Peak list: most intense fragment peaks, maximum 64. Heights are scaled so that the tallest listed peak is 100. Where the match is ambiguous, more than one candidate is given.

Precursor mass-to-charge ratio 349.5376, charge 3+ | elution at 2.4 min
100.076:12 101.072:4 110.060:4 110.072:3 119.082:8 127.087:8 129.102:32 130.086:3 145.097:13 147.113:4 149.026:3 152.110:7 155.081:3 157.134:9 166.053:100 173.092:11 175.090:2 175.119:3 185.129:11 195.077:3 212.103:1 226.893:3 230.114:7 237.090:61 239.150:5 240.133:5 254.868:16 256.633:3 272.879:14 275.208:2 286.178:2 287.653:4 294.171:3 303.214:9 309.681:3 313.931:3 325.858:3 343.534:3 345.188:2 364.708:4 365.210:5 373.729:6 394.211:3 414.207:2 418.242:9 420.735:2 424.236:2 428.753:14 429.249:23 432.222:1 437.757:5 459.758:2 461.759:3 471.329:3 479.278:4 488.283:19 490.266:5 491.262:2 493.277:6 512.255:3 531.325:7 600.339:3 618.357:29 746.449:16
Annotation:
y1 +K 147.113
y2 +R 303.214
y2++ 152.110
y3 +D 418.242
y4 +L 531.325
y5 +S 618.357
y5++ 309.681
y6 +K 746.449
y6++ 373.729
y7++ +Q 437.757
y8++ +T 488.283
y8+++ 325.858
b2 +AT 173.092
b4 +QK 429.249
y1-H2O 129.102
y1-NH3 130.086
y7-H2O++ 428.753
y8-H2O++ 479.278
b2-H2O 155.081
a2 145.097
prec-H2O+++ 343.534
Imm-Q 101.072
Match: ATQKSLDRK (confident)
Modifications: none; Error: +2.8 ppm; Explained intensity: 40%; Backbone bonds with an ion: 8 of 8; Order taken from the database: none

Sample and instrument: Taxonomy: Homo sapiens. Recorded for this sample: strain: SUP-B15; material: cells; extract: HLA class I bound peptides (immunoprecipitation); method: Q Exactive. MS2 fragmentation method: HCD.